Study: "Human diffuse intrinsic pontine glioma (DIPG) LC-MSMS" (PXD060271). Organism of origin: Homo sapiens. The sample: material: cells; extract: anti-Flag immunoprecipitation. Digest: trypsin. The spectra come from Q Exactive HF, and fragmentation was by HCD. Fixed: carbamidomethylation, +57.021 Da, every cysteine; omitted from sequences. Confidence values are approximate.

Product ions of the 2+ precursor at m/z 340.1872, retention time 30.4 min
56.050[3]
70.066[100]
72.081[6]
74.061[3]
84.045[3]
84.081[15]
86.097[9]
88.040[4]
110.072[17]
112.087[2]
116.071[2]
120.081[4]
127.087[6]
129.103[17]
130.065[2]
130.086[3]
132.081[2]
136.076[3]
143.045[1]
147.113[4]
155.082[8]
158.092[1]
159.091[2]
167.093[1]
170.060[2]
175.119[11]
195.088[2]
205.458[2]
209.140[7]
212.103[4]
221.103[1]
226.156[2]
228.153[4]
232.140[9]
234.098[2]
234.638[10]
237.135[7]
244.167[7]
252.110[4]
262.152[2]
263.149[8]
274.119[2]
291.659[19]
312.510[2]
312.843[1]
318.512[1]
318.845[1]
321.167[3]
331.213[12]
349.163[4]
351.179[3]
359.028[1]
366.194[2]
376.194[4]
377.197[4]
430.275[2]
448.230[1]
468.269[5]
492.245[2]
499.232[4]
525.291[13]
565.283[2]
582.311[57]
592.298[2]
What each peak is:
* 175.12 = y1
* 232.14 = y2
* 331.21 = y3
* 468.27 = y4
* 234.64 = y4^2
* 525.29 = y5
* 263.15 = y5^2
* 582.31 = y6
* 291.66 = y6^2
* 155.08 = b2
* 212.10 = b3
* 349.16 = b4
* 448.23 = b5
* 158.09 = y1-NH3
* 565.28 = y6-NH3
* 127.09 = a2
* 321.17 = a4
* 167.09 = int(GH-CO)
* 195.09 = int(GH)
* 209.14 = int(HV-CO)
* 237.14 = int(HV)
* 252.11 = int(GGH)
* 351.18 = int(GGHV)
* 70.07 = P immonium
* 72.08 = V immonium
* 110.07 = H immonium
* 112.09 = R-NH3 immonium
Sequences that fit:
* PGGHVGR [very high, 99%]
Monoisotopic mass: 678.3562 Da | Error: +5.4 ppm | Bond coverage: 6 of 6 | From protein: Large ribosomal subunit protein uL4 (RPL4, P36578) | Protein's organism: Homo sapiens | Observed mass: 678.360 Da | Termini: one end was not made by the enzyme | Order not fixed by the main ion series: none